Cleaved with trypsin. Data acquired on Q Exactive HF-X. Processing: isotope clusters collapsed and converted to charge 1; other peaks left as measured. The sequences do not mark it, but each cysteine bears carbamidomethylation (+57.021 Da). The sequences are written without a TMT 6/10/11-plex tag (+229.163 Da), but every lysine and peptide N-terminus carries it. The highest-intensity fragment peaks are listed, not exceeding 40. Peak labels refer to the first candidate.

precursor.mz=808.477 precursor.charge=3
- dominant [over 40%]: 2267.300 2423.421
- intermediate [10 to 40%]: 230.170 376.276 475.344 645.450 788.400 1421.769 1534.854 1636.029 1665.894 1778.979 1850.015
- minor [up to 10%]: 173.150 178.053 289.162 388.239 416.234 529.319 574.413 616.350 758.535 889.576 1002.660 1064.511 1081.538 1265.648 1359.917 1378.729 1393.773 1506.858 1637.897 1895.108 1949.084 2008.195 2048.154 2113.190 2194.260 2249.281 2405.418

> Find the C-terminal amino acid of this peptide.
Lysine, i.e. K.

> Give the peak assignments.
230.17,tag ion
376.28,y1
388.24,a2
416.23,b2
475.34,y2
529.32,b3
574.41,y3
616.35,b4
645.45,y4
758.54,y5
788.40,b6
889.58,y6
1002.66,y7
1064.51,b8
1359.92,y8
1393.77,a9
1421.77,b9
1506.86,a10
1534.85,b10
1636.03,y10
1637.90,a11
1665.89,b11
1778.98,b12
1850.02,b13
1895.11,y13
1949.08,b14
2008.20,y14
2048.15,b15
2423.42,prec

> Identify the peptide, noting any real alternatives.
1. GELSGDFEKLMLAVVK, near certain

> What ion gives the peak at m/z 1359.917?
The ion at m/z 1359.917 is y8, corresponding to the last 8 residues (KLMLAVVK), charge 1+.

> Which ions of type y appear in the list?
y1, y2, y3, y4, y5, y6, y7, y8, y10, y13 and y14.

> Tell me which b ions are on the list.
b2, b3, b4, b6, b8, b9, b10, b11, b12, b13, b14 and b15.